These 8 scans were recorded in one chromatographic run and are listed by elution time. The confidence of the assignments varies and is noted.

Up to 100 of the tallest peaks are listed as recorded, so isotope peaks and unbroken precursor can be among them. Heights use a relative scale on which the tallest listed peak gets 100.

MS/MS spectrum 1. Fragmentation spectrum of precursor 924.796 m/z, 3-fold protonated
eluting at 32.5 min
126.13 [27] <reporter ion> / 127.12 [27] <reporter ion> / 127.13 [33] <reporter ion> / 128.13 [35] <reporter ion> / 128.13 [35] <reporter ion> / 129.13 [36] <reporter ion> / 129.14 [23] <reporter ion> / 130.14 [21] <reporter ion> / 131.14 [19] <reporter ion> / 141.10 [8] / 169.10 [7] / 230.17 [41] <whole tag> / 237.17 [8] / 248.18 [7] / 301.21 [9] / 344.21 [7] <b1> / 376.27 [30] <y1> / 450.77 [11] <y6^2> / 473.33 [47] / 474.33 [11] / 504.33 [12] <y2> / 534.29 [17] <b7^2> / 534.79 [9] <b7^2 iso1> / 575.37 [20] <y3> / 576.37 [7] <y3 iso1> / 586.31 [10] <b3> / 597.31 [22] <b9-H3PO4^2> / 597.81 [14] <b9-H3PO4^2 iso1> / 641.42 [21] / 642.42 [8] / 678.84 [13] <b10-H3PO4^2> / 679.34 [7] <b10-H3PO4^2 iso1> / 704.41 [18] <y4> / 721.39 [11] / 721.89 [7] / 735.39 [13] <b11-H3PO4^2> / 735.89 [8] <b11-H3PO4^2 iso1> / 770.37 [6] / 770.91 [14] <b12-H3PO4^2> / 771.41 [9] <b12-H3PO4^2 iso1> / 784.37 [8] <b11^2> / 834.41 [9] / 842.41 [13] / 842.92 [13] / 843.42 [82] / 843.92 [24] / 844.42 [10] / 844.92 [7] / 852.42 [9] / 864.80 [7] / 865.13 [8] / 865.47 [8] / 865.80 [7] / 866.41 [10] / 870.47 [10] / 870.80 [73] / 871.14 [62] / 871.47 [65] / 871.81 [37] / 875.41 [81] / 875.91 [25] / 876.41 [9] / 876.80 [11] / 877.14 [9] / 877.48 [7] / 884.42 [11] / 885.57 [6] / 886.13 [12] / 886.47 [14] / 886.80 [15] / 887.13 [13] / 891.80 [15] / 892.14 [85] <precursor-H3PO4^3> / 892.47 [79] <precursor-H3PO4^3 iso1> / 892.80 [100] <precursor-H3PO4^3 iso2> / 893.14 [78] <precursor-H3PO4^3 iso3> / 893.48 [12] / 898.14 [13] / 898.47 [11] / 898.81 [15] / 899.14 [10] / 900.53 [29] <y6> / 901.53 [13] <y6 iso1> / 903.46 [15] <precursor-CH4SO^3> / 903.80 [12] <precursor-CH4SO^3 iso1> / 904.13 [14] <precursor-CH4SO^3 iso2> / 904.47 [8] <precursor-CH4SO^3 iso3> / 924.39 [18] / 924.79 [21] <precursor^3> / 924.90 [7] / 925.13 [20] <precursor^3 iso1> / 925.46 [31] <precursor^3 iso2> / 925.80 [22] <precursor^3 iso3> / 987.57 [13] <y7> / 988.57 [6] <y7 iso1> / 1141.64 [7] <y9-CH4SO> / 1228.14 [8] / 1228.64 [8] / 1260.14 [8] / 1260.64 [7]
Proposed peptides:
1. [TMT6plex]-NNQPLRN[Deamidated]GS[Phospho]YIAM[Oxidation]SPVEAQK[TMT6plex] 90%
Measured neutral mass: 2771.366 Da

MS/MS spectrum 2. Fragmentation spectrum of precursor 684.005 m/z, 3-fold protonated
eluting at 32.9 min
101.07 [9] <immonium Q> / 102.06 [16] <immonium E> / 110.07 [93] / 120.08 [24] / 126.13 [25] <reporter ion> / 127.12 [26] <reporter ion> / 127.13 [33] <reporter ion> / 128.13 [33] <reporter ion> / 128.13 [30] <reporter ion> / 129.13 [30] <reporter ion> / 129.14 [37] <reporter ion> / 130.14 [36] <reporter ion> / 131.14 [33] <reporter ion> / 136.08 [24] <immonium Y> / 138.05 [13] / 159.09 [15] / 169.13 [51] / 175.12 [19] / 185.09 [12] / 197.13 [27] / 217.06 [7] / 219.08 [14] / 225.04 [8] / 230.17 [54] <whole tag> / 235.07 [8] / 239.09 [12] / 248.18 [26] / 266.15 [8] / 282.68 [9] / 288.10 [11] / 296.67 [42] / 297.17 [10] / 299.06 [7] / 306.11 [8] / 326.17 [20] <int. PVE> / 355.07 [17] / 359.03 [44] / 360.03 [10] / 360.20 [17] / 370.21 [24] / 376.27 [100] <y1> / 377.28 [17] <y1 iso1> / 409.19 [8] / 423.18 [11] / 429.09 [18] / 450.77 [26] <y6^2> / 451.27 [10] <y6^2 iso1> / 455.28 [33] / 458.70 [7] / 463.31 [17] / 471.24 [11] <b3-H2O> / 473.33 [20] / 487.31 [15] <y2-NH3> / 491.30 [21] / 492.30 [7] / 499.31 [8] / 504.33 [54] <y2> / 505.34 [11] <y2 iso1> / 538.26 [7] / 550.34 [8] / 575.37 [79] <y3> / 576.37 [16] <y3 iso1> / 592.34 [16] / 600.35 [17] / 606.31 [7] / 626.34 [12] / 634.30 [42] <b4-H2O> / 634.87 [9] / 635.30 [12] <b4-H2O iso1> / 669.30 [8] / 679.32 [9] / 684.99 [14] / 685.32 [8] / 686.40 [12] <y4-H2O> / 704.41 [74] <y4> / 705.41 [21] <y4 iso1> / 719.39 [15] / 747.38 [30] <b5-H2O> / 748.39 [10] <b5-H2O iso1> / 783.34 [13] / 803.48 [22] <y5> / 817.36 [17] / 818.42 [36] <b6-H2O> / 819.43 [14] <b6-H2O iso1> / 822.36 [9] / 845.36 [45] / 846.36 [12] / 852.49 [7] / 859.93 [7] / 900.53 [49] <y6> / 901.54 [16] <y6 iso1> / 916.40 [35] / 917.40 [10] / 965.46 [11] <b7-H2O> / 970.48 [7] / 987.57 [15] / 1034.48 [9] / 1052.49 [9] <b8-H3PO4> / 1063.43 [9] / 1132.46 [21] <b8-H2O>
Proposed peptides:
1. [TMT6plex]-N[Deamidated]GSYIAM[Oxidation]S[Phospho]PVEAQK[TMT6plex] 85%
2. anything else 15%
Measured neutral mass: 2048.993 Da

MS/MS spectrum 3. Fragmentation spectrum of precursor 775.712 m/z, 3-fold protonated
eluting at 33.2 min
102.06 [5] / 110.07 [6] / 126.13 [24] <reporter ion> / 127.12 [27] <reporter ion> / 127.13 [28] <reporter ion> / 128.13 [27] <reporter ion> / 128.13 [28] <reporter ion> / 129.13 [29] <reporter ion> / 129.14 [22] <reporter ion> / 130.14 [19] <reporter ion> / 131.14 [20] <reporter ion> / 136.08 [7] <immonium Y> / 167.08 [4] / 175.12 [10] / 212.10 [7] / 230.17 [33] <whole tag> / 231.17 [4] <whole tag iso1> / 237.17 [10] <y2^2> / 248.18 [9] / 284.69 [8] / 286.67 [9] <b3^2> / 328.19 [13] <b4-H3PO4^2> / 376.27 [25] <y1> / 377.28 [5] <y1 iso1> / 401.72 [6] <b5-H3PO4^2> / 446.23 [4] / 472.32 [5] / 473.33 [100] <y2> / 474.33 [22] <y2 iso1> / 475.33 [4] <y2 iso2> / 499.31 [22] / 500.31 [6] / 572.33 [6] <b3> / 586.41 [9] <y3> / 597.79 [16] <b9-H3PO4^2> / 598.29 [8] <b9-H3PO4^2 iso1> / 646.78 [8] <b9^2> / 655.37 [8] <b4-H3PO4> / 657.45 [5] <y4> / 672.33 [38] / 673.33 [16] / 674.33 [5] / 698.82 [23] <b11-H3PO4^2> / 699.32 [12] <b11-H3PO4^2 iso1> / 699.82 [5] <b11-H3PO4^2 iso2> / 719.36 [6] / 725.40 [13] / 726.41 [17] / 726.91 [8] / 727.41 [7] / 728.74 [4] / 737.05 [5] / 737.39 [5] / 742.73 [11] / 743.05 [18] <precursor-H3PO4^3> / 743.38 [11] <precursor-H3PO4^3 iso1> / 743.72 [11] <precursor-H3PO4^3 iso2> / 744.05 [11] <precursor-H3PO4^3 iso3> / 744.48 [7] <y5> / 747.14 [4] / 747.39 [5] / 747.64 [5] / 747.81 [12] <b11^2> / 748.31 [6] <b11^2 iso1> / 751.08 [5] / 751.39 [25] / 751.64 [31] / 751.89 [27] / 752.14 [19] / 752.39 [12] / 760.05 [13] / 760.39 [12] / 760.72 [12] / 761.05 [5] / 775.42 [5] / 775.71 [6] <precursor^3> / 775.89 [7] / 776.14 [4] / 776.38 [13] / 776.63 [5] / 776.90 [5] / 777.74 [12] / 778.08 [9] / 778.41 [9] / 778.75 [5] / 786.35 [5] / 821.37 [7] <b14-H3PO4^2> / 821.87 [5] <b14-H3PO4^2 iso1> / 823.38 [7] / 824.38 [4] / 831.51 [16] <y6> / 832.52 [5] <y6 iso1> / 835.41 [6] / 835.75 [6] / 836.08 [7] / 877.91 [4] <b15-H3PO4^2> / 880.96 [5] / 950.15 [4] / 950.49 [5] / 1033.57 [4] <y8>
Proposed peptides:
1. [TMT6plex]-RADT[Phospho]FGGYDSN[Deamidated]SSALPK[TMT6plex] 90%
Measured neutral mass: 2324.114 Da

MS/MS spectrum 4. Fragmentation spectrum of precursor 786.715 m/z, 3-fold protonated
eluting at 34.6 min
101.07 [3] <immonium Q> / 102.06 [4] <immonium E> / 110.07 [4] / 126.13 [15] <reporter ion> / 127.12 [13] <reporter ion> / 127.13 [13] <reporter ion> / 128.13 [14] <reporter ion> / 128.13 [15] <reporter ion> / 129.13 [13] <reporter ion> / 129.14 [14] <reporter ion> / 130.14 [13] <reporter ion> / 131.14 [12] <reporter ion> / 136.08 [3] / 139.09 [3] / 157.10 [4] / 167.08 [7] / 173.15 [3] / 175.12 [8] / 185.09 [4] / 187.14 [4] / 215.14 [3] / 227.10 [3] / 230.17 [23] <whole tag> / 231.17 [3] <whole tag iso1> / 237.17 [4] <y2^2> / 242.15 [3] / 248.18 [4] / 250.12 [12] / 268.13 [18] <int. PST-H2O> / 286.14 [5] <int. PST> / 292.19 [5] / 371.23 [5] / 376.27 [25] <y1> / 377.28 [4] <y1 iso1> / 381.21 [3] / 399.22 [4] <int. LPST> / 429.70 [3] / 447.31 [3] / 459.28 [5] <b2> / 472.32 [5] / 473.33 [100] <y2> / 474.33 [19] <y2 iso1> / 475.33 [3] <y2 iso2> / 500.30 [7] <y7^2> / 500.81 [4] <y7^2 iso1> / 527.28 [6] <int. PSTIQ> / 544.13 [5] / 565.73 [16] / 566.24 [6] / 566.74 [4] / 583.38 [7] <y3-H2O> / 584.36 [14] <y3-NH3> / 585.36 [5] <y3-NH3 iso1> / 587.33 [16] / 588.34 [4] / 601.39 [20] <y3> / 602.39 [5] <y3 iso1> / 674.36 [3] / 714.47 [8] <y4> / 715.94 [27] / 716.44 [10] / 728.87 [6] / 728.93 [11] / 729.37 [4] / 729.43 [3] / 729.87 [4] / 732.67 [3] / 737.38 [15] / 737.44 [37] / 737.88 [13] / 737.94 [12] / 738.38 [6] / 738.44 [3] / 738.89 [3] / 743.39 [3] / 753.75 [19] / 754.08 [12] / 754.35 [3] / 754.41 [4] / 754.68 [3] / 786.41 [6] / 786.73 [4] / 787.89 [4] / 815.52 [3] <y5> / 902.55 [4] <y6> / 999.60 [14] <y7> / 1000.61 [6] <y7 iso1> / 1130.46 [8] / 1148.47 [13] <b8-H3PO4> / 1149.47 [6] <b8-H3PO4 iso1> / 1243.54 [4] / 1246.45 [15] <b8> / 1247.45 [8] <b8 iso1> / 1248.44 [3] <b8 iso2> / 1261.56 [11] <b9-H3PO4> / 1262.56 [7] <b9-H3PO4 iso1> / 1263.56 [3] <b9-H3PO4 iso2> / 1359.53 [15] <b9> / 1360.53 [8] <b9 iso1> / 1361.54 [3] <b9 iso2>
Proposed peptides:
1. [TMT6plex]-TQQ[Deamidated]SS[Phospho]C[Carbamidomethyl]EDLPSTIQPK[TMT6plex] 65%
2. [TMT6plex]-TQQSS[Phospho]C[Carbamidomethyl]EDLPSTIQPK[TMT6plex] isolated at M+1 20%
3. anything else 15%
Measured neutral mass: 2357.123 Da

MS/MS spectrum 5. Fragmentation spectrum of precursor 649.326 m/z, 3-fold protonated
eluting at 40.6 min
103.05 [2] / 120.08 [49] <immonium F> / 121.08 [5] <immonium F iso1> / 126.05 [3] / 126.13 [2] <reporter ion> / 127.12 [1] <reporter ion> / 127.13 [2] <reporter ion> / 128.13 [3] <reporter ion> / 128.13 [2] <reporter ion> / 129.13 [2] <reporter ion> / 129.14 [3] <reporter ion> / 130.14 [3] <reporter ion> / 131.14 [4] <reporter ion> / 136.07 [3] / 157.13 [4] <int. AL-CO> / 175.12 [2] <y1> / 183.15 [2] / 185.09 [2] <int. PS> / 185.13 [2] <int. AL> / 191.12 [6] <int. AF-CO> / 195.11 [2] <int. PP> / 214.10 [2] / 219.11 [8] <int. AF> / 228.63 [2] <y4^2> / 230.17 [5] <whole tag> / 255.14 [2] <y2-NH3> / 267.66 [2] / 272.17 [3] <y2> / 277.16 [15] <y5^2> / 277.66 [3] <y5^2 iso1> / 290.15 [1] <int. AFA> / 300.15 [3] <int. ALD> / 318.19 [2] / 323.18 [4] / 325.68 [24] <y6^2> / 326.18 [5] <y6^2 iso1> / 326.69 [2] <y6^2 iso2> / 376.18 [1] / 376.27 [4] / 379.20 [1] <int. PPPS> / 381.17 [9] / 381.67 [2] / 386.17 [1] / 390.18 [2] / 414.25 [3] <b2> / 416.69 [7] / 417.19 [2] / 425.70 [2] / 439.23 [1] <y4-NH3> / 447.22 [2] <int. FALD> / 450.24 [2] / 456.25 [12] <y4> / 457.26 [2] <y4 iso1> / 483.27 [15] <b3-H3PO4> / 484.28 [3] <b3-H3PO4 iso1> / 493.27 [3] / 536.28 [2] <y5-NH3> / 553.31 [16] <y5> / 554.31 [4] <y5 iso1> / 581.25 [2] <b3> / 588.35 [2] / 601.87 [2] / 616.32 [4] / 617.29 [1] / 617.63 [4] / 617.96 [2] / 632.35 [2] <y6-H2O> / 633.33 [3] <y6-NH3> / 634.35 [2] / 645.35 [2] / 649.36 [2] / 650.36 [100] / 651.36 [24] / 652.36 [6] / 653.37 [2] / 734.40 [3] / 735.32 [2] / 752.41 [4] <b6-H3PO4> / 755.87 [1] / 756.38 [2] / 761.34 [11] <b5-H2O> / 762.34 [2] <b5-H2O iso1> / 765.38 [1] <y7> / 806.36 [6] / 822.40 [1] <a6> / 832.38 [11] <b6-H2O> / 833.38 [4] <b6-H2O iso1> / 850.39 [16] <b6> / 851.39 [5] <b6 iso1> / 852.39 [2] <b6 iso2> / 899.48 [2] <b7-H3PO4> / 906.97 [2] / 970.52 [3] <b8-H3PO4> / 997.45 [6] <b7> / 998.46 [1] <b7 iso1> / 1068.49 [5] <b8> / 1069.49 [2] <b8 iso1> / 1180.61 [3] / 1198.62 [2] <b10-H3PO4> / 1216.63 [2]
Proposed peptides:
1. [TMT6plex]-PSS[Phospho]PTAFALDPPPSPR 98%
Measured neutral mass: 1944.956 Da

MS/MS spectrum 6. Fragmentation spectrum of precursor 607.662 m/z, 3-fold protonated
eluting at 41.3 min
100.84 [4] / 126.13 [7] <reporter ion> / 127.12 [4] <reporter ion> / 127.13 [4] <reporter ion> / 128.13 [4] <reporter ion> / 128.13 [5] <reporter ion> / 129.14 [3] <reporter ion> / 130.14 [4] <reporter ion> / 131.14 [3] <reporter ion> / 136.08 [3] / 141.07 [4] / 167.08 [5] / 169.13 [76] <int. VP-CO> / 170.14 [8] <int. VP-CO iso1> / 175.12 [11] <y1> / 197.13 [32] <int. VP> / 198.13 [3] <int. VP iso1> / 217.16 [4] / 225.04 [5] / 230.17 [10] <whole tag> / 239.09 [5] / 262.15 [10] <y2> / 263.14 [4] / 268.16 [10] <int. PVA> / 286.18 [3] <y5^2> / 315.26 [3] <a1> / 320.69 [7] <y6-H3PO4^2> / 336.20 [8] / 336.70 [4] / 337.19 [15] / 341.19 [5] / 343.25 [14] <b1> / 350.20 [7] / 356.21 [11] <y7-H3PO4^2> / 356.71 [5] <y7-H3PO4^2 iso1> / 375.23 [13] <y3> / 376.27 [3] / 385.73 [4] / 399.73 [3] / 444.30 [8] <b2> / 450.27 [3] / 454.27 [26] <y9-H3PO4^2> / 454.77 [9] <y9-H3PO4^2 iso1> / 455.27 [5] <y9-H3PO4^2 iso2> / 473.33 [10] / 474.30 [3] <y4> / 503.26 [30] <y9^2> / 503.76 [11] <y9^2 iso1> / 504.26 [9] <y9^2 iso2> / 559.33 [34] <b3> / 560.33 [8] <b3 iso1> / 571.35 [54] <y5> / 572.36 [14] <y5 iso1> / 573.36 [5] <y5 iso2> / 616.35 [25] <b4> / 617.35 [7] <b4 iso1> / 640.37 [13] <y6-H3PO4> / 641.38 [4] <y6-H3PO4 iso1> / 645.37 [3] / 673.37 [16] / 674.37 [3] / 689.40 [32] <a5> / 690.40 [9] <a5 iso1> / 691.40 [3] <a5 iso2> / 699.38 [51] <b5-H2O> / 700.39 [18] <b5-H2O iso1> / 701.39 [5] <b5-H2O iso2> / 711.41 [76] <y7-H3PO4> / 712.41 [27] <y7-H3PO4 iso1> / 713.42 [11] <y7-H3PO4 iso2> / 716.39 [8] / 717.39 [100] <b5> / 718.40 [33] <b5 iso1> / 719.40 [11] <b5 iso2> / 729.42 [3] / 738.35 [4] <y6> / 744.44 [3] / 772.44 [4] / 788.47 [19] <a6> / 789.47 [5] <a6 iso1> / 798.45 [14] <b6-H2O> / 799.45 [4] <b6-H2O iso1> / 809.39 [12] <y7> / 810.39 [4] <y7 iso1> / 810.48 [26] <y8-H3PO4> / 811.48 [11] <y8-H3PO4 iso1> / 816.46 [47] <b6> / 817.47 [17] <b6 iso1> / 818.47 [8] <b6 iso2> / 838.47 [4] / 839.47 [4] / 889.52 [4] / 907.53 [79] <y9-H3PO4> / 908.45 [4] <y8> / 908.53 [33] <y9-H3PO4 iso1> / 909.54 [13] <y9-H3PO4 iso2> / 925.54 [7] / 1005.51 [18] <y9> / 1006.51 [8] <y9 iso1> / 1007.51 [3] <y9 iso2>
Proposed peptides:
1. [TMT6plex]-LTN[Deamidated]GTVPVAS[Phospho]PVLSR 90%
Measured neutral mass: 1819.964 Da

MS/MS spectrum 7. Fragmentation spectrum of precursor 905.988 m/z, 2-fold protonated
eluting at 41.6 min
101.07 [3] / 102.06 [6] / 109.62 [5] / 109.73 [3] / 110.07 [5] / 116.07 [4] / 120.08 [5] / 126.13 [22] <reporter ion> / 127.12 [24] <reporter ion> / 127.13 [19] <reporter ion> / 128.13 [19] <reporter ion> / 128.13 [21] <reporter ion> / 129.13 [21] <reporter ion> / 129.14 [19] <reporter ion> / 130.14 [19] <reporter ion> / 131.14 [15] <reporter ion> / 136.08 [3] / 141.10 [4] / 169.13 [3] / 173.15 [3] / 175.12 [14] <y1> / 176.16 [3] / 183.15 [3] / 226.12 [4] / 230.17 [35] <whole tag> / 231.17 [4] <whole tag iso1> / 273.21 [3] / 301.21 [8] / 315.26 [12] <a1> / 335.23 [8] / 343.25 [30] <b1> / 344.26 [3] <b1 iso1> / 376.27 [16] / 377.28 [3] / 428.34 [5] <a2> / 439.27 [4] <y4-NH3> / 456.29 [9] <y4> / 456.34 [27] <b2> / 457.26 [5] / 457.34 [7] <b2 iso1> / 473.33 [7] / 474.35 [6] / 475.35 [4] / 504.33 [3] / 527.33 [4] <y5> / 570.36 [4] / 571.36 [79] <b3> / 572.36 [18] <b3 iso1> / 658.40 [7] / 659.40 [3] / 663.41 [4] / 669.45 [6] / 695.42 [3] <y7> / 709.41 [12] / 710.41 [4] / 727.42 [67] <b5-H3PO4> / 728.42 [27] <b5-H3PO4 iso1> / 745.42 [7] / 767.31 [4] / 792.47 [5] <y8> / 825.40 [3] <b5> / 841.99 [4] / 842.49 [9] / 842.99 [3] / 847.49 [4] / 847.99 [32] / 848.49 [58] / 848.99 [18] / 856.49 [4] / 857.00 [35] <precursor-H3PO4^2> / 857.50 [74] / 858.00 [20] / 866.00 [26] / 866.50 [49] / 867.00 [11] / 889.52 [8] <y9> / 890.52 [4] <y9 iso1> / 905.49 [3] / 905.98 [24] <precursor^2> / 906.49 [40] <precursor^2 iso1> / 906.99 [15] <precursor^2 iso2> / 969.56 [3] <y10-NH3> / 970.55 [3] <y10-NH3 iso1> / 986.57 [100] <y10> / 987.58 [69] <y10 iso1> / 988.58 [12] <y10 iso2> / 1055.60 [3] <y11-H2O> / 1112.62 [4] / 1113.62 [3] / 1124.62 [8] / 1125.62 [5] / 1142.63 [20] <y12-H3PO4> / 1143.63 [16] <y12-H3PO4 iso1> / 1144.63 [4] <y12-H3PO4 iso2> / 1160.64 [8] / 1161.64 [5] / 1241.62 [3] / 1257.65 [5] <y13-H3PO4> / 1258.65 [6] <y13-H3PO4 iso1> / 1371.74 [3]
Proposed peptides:
1. [TMT6plex]-LLN[Deamidated]S[Phospho]SPPPPAAPLAR 90%
Measured neutral mass: 1809.961 Da

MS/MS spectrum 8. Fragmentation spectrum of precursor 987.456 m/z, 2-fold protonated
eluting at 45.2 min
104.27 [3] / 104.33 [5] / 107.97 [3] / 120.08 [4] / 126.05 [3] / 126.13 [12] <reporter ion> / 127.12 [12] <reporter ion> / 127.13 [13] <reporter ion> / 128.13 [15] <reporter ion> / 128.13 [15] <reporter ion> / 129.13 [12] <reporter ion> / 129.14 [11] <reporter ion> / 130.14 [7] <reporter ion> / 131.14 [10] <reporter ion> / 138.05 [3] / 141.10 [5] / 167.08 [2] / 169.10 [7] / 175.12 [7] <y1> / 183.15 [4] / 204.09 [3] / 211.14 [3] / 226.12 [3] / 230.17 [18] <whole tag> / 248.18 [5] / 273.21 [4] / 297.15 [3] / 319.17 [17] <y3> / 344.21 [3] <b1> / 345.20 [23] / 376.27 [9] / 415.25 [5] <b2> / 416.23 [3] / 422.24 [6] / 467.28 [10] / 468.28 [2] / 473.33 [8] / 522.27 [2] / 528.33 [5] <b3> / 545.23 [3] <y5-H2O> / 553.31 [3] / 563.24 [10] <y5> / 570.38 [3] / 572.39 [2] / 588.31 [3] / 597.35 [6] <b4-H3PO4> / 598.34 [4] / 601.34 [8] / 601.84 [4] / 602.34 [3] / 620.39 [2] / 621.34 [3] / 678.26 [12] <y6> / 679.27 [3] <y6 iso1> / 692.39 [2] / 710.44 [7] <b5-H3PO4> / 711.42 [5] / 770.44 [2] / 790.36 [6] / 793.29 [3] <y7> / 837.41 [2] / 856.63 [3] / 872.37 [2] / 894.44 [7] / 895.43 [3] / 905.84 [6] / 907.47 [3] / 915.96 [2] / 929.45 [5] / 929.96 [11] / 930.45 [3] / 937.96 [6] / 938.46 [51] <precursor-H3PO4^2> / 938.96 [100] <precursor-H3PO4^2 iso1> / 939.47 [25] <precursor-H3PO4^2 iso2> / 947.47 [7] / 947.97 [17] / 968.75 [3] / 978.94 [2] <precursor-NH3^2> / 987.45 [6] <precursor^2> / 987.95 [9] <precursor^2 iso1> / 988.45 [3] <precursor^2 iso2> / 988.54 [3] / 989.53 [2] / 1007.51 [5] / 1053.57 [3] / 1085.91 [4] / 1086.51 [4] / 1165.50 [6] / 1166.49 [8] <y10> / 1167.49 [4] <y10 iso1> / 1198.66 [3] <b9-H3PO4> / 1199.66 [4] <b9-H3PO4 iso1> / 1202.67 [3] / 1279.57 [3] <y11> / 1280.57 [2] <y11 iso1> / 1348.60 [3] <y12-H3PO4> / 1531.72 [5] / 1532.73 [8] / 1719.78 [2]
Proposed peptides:
1. [TMT6plex]-NAIS[Phospho]LPYLN[Deamidated]DEDSGR 90%
Measured neutral mass: 1972.897 Da

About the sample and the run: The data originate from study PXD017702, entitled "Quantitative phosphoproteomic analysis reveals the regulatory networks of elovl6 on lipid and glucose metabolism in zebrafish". This sample is of Danio rerio origin. Sample details: material: liver; extract: IMAC phosphopeptide enrichment; tmt mix: wild type and elovl6 knockout livers. The protease here was trypsin. MS2 spectra: HCD, acquired on Q Exactive Plus.